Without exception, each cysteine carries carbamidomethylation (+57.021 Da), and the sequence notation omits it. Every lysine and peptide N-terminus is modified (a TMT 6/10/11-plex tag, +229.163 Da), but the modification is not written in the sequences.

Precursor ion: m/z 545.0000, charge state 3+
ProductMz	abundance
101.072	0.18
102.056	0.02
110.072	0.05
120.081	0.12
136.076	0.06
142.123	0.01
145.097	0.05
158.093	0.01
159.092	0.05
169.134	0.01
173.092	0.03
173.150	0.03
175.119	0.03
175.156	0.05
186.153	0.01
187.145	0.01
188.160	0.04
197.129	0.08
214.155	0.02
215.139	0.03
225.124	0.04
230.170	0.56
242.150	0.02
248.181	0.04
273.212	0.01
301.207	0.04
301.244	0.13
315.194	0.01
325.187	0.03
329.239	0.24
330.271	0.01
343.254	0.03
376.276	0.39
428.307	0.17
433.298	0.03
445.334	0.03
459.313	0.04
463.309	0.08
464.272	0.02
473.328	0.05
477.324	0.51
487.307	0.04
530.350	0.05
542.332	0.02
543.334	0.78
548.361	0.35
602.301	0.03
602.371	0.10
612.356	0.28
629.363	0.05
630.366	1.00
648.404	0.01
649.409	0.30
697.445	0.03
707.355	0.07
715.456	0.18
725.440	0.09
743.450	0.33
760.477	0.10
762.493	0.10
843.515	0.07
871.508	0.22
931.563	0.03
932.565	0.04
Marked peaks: 376.276 -> y1 +K; 477.324 -> y2 +T; 548.361 -> y3 +A; 649.409 -> y4 +T; 762.493 -> y5 +L; 329.239 -> b1 +V; 428.307 -> b2 +V; 543.334 -> b3 +D; 630.366 -> b4 +S; 743.450 -> b5 +L; 871.508 -> b6 +Q; 459.313 -> y2-H2O; 530.350 -> y3-H2O; 612.356 -> b4-H2O; 725.440 -> b5-H2O; 301.244 -> a1; 602.371 -> a4; 715.456 -> a5; 843.515 -> a6; 145.097 -> internal-TA-CO; 173.092 -> internal-TA; 187.145 -> internal-LT-CO; 197.129 -> internal-LT-H2O; 214.155 -> internal-LQ-CO; 215.139 -> internal-LT; 242.150 -> internal-LQ; 101.072 -> Imm-Q; 230.170 -> cleaved tag
Putative peptide: VVDSLQLTATK - confident
Modified residues: only the fixed ones
Theoretical neutral mass: 1631.9864 Da
Precursor mass error: -5.0 ppm
Bonds covered: 10 of 10
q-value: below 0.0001
Source protein: Peroxiredoxin-6 (prdx6, Q6PBK9)
Location: 162-172
Neutral mass: 1631.978 Da

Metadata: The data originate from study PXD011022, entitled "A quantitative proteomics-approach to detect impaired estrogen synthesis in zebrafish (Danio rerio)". The biological material was derived from Danio rerio. Experimental condition: material: testis; time: 21 days exposure. The protease used was trypsin. The measurements were made on Q Exactive.